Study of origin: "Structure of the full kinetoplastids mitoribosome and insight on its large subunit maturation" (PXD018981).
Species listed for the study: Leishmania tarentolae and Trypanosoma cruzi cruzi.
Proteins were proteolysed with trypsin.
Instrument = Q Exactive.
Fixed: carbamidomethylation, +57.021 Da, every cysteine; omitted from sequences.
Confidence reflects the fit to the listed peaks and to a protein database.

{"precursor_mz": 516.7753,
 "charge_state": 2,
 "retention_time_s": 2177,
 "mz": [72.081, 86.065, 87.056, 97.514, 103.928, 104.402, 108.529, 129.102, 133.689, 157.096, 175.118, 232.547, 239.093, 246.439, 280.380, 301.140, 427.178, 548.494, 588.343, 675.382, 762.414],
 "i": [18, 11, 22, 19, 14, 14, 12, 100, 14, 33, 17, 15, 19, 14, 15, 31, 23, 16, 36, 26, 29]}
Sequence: GVNSSTALQR, 99%
Precursor mass error: +0.1 ppm | Bonds covered: 3 of 9 | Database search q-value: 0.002 | Stretches of unproven order: G1-V2, N3-S5, T6-Q9
Fragment matches: 72.081 imm V, 87.056 imm N, 129.102 a2, 157.096 b2, 175.118 y1, 588.343 y5